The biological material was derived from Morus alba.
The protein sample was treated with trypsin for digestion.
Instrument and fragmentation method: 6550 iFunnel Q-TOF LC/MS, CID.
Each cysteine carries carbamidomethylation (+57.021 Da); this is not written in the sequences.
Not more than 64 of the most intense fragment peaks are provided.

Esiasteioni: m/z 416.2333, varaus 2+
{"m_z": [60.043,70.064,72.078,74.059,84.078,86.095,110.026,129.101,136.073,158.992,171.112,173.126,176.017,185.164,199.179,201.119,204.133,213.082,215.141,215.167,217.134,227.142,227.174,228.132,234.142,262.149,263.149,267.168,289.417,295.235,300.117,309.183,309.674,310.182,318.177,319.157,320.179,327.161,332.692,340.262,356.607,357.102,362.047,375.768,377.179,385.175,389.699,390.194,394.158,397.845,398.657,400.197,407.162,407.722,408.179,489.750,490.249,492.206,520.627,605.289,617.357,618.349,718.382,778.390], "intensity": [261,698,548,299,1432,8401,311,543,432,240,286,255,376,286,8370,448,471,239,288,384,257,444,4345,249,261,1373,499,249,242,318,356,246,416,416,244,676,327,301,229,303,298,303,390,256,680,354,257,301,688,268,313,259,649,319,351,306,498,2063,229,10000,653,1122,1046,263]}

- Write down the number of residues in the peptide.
  Peptide length = 7 residues.

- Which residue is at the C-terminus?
  Arginine, R.

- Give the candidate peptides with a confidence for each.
  LLLDDSR (confidence 98%)

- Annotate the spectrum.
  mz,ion
60.043,imm S
86.095,imm L/I
199.179,a2
227.174,b2
262.149,y2
340.262,b3
377.179,y3
407.722,prec-NH3^2
492.206,y4
605.289,y5
718.382,y6

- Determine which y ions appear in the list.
  y2, y3, y4, y5 and y6.